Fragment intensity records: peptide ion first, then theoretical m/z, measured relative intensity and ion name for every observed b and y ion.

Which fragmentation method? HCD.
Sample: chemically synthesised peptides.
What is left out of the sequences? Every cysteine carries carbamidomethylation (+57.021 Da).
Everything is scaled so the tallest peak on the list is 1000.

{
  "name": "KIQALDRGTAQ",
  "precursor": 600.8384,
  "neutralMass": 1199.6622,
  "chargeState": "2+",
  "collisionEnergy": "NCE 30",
  "peaks": [[147.076, 555, "y1"], [218.114, 222, "y2"], [242.186, 172, "b2"], [370.245, 131, "b3"], [441.282, 40, "b4"], [480.249, 71, "y9++"], [492.285, 30, "b9++"], [527.804, 182, "b10++"], [532.284, 152, "y5"], [554.366, 71, "b5"], [647.311, 162, "y6"], [669.393, 61, "b6"], [760.395, 252, "y7"], [831.432, 535, "y8"], [959.490, 1000, "y9"], [1054.600, 141, "b10"], [1072.575, 434, "y10"]]
}

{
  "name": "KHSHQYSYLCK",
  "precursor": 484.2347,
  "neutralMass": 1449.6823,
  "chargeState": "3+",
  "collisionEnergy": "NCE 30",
  "peaks": [[147.113, 361, "y1"], [245.630, 241, "b4++"], [266.161, 96, "b2"], [307.143, 1000, "y2"], [309.659, 313, "b5++"], [335.665, 24, "y5++"], [391.191, 205, "b6++"], [417.197, 132, "y6++"], [420.228, 422, "y3"], [434.707, 145, "b7++"], [490.252, 301, "b4"], [516.238, 253, "b8++"], [549.755, 193, "y8++"], [572.780, 132, "b9++"], [583.291, 422, "y4"], [593.271, 434, "y9++"], [618.311, 84, "b5"], [652.796, 410, "b10++"], [661.801, 1000, "y10++"], [670.323, 879, "y5"], [833.386, 626, "y6"], [868.406, 36, "b7"], [961.445, 169, "y7"], [1031.469, 96, "b8"], [1098.504, 157, "y8"], [1144.553, 24, "b9"], [1185.536, 60, "y9"]]
}

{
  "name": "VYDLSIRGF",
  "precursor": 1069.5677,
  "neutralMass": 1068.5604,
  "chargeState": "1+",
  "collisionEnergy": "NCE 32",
  "peaks": [[378.166, 250, "b3"], [379.209, 70, "y3"], [578.282, 110, "b5"], [692.409, 1000, "y6"], [807.436, 70, "y7"], [847.467, 230, "b7"], [904.489, 70, "b8"]]
}

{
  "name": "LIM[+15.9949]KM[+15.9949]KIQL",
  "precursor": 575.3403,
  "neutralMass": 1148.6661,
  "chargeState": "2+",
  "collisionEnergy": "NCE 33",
  "peaks": [[132.102, 241, "y1"], [227.175, 1000, "b2"], [260.160, 518, "y2"], [374.211, 494, "b3"], [389.222, 253, "b6++"], [462.256, 940, "y7++"], [501.340, 337, "y4"], [509.793, 289, "b8++"], [518.798, 603, "y8++"], [648.375, 349, "y5"], [776.470, 590, "y6"], [777.436, 337, "b6"], [890.520, 301, "b7"], [923.505, 639, "y7"], [1036.589, 108, "y8"]]
}

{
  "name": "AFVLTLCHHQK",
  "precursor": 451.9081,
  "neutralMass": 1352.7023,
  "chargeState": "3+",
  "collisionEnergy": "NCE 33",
  "peaks": [[147.113, 210, "y1"], [219.113, 1000, "b2"], [275.171, 190, "y2"], [318.181, 110, "b3"], [355.164, 170, "y5++"], [411.706, 350, "y6++"], [412.230, 510, "y3"], [462.229, 910, "y7++"], [518.771, 890, "y8++"], [549.289, 320, "y4"], [568.306, 480, "y9++"], [641.840, 80, "y10++"], [709.320, 530, "y5"], [822.404, 390, "y6"], [923.452, 650, "y7"], [1036.536, 120, "y8"]]
}

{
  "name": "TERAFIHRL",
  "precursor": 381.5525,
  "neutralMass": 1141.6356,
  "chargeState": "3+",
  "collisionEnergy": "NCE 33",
  "peaks": [[194.103, 30, "b3++"], [213.135, 190, "y3++"], [229.622, 20, "b4++"], [231.098, 20, "b2"], [269.677, 30, "y4++"], [288.203, 150, "y2"], [387.199, 180, "b3"], [425.262, 1000, "y3"], [456.780, 100, "y7++"], [458.236, 210, "b4"], [521.301, 250, "y8++"], [538.346, 230, "y4"], [605.304, 340, "b5"], [685.414, 40, "y5"], [718.388, 30, "b6"], [756.452, 40, "y6"]]
}

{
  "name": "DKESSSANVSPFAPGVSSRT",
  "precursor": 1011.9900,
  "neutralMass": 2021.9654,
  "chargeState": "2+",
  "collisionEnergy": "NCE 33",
  "peaks": [[244.129, 170, "b2"], [373.172, 220, "b3"], [450.231, 260, "y4"], [460.204, 140, "b4"], [547.236, 70, "b5"], [703.373, 980, "y7"], [705.305, 100, "b7"], [774.410, 230, "y8"], [819.348, 110, "b8"], [918.416, 140, "b9"], [921.479, 70, "y9"], [1005.448, 60, "b10"], [1018.532, 990, "y10"], [1105.564, 1000, "y11"], [1204.632, 270, "y12"], [1318.675, 240, "y13"], [1320.607, 90, "b13"], [1389.712, 200, "y14"], [1476.744, 140, "y15"]]
}

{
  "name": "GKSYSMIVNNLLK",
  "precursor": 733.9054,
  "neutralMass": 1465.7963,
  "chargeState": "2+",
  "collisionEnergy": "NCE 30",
  "peaks": [[147.113, 222, "y1"], [186.124, 1000, "b2"], [260.197, 233, "y2"], [273.156, 267, "b3"], [373.281, 89, "y3"], [436.219, 211, "b4"], [487.324, 111, "y4"], [547.769, 78, "b10++"], [601.367, 344, "y5"], [654.292, 122, "b6"], [700.435, 456, "y6"], [705.395, 144, "y12++"], [767.376, 178, "b7"], [813.519, 355, "y7"], [866.444, 111, "b8"], [944.560, 367, "y8"], [980.487, 67, "b9"], [1031.592, 689, "y9"], [1094.530, 133, "b10"], [1194.655, 389, "y10"], [1207.614, 100, "b11"], [1281.687, 789, "y11"]]
}